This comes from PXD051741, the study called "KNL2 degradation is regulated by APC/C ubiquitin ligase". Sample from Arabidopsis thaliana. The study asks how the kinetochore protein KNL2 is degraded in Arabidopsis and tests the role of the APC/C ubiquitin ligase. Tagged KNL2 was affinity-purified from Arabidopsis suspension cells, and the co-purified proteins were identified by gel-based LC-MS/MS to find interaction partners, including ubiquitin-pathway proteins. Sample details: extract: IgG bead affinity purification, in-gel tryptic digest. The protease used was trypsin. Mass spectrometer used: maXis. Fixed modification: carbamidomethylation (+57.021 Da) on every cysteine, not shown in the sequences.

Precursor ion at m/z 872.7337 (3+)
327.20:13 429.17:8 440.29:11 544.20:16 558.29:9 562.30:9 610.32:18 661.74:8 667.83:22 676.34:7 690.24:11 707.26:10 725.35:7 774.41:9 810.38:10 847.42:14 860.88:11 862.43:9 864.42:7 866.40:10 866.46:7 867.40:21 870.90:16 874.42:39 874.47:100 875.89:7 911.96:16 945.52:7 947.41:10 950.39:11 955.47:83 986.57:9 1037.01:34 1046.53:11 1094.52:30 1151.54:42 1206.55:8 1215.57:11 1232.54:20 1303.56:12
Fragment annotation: y6 at 774.41 | y10²⁺ at 610.32 | y11²⁺ +D at 667.83 | y15²⁺ at 911.96 | y16²⁺ +S at 955.47 | y17²⁺ +Y at 1037.01 | y18²⁺ +D at 1094.52 | y19²⁺ +N at 1151.54 | y20²⁺ +Q at 1215.57 | b4 at 429.17 | b5 +D at 544.20 | b6 +Y at 707.26 | y20-H2O²⁺ at 1206.55 | b6-NH3 at 690.24
Proposed peptide: GEQNDYSQNFVDTGMRPQNFIR (0.90)
Calculated monoisotopic mass: 2615.1823 Da | Precursor error: -1.2 ppm | Cleavages seen: 9 of 21 | Stretches of unproven order: G1-E2, Q8-V11, T13-R16, P17-R22